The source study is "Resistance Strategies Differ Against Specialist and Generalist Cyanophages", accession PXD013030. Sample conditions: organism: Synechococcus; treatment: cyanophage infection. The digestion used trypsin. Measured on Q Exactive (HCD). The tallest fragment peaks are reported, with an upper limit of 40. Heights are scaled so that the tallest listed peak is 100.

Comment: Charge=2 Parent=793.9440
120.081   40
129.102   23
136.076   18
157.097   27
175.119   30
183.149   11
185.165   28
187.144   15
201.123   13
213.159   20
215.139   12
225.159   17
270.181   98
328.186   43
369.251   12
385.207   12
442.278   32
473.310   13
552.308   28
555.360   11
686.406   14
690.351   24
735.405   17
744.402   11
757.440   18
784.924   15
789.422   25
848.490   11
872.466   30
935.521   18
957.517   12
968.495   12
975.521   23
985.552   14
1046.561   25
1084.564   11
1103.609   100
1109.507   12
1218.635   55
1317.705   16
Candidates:
1. GVLVDPASLFDVQVK - 99%
PTMs: none
Theoretical neutral mass: 1585.8716 Da
Mass error: +1.2 ppm
Cleavages seen: 8 of 14
Termini: one end was not made by the enzyme
Order not shown by the fragments: G1-V2, P6-A7, F10-D11, V12-K15
Ion assignments: y4 473.310, y6 735.405, y7 848.490, y8 935.521, y10 1103.609, y10++ 552.308, y11 1218.635, y12 1317.705, b2 157.097, b3 270.181, b4 369.251, a2 129.102, internal VL-CO 185.165, internal SL 201.123, internal VL 213.159, internal LVD 328.186, imm(F) 120.081